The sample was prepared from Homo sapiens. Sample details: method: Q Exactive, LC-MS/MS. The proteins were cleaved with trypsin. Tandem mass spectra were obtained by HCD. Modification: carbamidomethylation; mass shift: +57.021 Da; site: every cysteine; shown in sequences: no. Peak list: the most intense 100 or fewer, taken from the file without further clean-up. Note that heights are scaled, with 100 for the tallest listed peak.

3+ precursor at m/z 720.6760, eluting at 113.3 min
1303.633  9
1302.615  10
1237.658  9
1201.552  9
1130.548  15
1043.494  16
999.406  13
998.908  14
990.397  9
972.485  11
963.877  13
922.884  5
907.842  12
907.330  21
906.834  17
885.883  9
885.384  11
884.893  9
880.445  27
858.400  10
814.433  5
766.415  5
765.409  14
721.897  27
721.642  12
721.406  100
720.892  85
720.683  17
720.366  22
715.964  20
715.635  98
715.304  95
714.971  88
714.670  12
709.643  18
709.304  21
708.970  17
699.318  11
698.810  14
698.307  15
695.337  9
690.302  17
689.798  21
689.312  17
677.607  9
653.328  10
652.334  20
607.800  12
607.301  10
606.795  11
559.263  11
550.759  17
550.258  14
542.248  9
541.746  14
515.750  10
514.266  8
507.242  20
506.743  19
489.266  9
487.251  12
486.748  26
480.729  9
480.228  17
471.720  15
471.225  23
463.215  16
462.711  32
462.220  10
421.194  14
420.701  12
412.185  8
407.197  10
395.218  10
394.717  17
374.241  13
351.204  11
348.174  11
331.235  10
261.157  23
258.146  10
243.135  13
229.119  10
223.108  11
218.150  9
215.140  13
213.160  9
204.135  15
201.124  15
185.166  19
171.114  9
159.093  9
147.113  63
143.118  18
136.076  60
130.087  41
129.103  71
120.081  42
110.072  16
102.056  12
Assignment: QWRHSYTASYDIYDLNK (0.99)
Molecular formula: C98H138N26O30 | Monoisotopic mass: 2159.0072 Da | Intensity explained: 40% | Bonds covered: 12 of 16 | Organism: Homo sapiens | Observed mass: 2159.006 Da | Order not shown by the fragments: Q1-S5
Peak labels: 110.07 immonium H, 129.10 y1-18, 130.09 y1-17, 136.08 immonium Y, 147.11 y1, 159.09 immonium W, 201.12 int. DI-28, 229.12 int. DI, 261.16 y2, 348.17 b5^2, 374.24 y3, 420.70 b6-18^2, 421.19 b6-17^2, 471.23 b7-18^2, 471.72 b7-17^2, 480.23 b7^2, 480.73 b7^2+i, 489.27 y4, 506.74 b8-18^2, 507.24 b8-17^2, 515.75 b8^2, 550.26 b9-18^2, 550.76 b9-17^2, 559.26 b9^2, 652.33 y5, 689.31 b11-18^2, 689.80 b11-17^2, 690.30 b11-17^2+i, 695.34 b5, 698.31 b11^2, 698.81 b11^2+i, 699.32 b11^2+2i, 714.67 p-18^3, 765.41 y6, 766.42 y6+i, 858.40 b6, 880.45 y7, 884.89 b14-18^2, 885.38 b14-17^2, 885.88 b14-17^2+i, 1043.49 y8, 1130.55 y9, 1201.55 y10, 1302.62 y11